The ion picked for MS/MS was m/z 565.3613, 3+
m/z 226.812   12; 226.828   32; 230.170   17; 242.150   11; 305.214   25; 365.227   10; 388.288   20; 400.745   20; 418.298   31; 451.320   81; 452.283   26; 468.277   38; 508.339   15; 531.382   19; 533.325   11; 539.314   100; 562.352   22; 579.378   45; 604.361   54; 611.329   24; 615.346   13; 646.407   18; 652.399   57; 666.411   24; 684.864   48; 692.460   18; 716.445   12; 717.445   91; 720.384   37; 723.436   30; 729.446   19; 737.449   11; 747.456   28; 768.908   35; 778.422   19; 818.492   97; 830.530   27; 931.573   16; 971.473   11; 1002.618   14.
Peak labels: 451.320 y1, 579.378 y2, 692.460 y3, 418.298 b1, 531.382 b2, 646.407 b3, 747.456 b4, 818.492 b5, 931.573 b6, 1002.618 b7, 562.352 y2-NH3, 729.446 b4-H2O, 305.214 whole tag
Proposed sequence: (tmtpro)-ILN(deam)TALALQK(tmtpro)
Probability: 99%
Precursor mass error: -0.8 ppm
Protein match: PhoH-like ATPase (phoH, Q6MPT0)
Taxon: Bdellovibrio bacteriovorus
Observed mass: 1693.062 Da
Order not fixed by the main ion series: none

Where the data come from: Proteins were cut into peptides with trypsin. Instrument = Orbitrap Fusion Lumos.